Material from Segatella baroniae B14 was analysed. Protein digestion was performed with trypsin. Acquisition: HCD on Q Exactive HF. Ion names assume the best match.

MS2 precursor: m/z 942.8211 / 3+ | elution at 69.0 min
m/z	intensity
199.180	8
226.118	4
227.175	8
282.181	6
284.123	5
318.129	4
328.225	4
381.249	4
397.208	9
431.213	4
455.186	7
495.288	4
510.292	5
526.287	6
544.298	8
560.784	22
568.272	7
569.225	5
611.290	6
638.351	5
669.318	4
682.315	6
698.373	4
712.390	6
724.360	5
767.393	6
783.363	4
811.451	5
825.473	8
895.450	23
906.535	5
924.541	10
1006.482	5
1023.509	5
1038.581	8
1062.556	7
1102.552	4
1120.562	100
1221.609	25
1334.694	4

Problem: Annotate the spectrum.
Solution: 397.208 [y3], 510.292 [y4], 638.351 [y5], 767.393 [y6], 895.450 [y8], 1023.509 [y9], 1120.562 [y10], 560.784 [y10^2], 1221.609 [y11], 1334.694 [y12], 227.175 [b2], 328.225 [b3], 544.298 [b5], 712.390 [b7], 825.473 [b8], 924.541 [b9], 1038.581 [b10], 1006.482 [y9-NH3], 1102.552 [y10-H2O], 526.287 [b5-H2O], 906.535 [b9-H2O], 199.180 [a2], 226.118 [PQ internal], 282.181 [PAL internal], 284.123 [DPA internal], 318.129 [TTD internal], 381.249 [PALV internal], 431.213 [LTTD internal], 455.186 [PDAGN internal], 568.272 [PDAGNL internal]

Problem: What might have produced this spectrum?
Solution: ILTTDPALVNPDAGNLTPQGAEQLSYK
Confidence in the match: confident, 99%

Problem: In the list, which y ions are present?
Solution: y3, y4, y5, y6, y8, y9, y10, y11 and y12.

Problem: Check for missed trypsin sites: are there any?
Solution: Count: 0.

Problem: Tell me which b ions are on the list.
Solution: b2, b3, b5, b7, b8, b9 and b10.

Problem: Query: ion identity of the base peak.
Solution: That's y10 at m/z 1120.562, in other words the last 10 residues (PQGAEQLSYK), charge 1+.